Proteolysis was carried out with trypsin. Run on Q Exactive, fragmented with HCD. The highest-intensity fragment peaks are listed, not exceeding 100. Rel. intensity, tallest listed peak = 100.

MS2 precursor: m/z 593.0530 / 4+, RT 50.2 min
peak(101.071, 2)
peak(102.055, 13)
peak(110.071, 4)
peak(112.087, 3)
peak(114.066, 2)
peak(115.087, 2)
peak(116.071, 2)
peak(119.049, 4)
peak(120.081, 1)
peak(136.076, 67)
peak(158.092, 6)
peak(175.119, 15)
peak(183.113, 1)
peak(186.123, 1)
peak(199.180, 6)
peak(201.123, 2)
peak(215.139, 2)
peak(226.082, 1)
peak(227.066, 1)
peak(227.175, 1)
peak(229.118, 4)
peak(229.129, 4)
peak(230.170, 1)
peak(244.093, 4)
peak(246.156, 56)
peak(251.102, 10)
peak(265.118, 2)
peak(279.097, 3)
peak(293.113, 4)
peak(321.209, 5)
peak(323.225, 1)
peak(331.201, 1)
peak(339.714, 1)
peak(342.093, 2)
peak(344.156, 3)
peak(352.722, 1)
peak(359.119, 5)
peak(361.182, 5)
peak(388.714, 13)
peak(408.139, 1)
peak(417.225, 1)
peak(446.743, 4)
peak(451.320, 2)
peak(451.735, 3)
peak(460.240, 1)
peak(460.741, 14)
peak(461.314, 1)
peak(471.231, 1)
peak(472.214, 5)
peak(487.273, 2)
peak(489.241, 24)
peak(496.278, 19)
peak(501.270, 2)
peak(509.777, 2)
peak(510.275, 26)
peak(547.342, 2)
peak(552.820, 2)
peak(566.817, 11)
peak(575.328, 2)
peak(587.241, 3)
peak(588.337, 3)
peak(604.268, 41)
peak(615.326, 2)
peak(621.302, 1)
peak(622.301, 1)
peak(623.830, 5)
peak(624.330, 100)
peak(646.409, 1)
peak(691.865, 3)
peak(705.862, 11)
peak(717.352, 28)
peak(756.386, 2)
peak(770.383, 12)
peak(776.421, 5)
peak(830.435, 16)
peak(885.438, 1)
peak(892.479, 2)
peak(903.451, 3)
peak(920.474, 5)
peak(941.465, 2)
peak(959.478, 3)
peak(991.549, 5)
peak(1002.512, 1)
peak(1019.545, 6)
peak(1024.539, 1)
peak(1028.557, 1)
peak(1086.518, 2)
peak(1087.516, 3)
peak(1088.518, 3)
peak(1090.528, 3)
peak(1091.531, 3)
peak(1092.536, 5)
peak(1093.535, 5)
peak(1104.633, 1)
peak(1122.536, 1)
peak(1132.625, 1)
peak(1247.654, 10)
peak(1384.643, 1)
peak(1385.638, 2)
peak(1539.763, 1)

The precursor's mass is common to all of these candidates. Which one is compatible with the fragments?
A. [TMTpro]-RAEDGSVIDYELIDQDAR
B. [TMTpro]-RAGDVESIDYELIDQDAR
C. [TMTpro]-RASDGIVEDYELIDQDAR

Option: A; peptide: [TMTpro]-RAEDGSVIDYELIDQDAR.

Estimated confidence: 0.99
Labelled peaks:
- 175.119: y1
- 246.156: y2
- 361.182: y3
- 489.241: y4
- 604.268: y5
- 717.352: y6
- 830.435: y7
- 959.478: y8
- 1122.536: y9
- 461.314: b1
- 331.201: b3²⁺
- 776.421: b4
- 388.714: b4²⁺
- 417.225: b5²⁺
- 920.474: b6
- 460.741: b6²⁺
- 1019.545: b7
- 510.275: b7²⁺
- 1132.625: b8
- 566.817: b8²⁺
- 1247.654: b9
- 624.330: b9²⁺
- 705.862: b10²⁺
- 1539.763: b11
- 770.383: b11²⁺
- 158.092: y1-NH3
- 229.129: y2-NH3
- 344.156: y3-NH3
- 471.231: y4-H2O
- 472.214: y4-NH3
- 587.241: y5-NH3
- 941.465: y8-H2O
- 903.451: b6-NH3
- 451.735: b6-H2O²⁺
- 1002.512: b7-NH3
- 501.270: b7-H2O²⁺
- 615.326: b9-H2O²⁺
- 892.479: a6
- 991.549: a7
- 1104.633: a8
- 199.180: int. LI-CO
- 201.123: int. ID-CO
- 227.175: int. LI
- 229.118: int. ID
- 244.093: int. DQ
- 251.102: int. DY-CO
- 265.118: int. YE-CO
- 279.097: int. DY
- 293.113: int. YE
- 359.119: int. DQD
- 408.139: int. DYE
- 101.071: immonium Q
- 102.055: immonium E
- 112.087: immonium R-NH3
- 136.076: immonium Y